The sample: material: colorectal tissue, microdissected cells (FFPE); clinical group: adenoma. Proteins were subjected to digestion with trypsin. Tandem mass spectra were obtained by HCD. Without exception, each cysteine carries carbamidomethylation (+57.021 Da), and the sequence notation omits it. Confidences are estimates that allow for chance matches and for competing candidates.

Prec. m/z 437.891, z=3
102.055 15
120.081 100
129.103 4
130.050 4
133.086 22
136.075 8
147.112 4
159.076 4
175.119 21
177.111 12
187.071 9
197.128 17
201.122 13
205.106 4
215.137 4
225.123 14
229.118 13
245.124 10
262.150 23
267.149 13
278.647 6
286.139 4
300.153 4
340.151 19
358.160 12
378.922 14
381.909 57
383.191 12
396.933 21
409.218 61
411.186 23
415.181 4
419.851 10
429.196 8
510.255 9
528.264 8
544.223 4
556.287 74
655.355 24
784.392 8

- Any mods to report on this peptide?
  No, there is none to report.

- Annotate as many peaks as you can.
  y1 +R at 175.119 | y2 +S at 262.150 | y3 +F at 409.218 | y4 +F at 556.287 | y4++ at 278.647 | y5 +V at 655.355 | y6 +E at 784.392 | b3 +ELD at 358.160 | b4 +A at 429.196 | b5 +V at 528.264 | y2-NH3 at 245.124 | b2-H2O at 225.123 | b3-H2O at 340.151 | b4-H2O at 411.186 | b5-H2O at 510.255 | a1 at 102.055 | a2 at 215.137 | int. DA-CO at 159.076 | int. DA at 187.071 | int. LD-CO at 201.122 | int. LD at 229.118 | int. DAV at 286.139 | int. LDA at 300.153 | int. DAVE at 415.181 | imm F at 120.081

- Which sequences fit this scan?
    ELDAVEVFFSR (confident)

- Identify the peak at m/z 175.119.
  What appears at m/z 175.119 is y1, namely the last residue (R), charge 1+.

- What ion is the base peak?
  mz=120.081; ion=imm F; description=the immonium ion of phenylalanine

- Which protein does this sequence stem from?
  Alpha/beta hydrolase domain-containing protein 17C (ABHD17C, Q6PCB6), residues 103 to 113.

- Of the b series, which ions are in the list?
  b3, b4 and b5.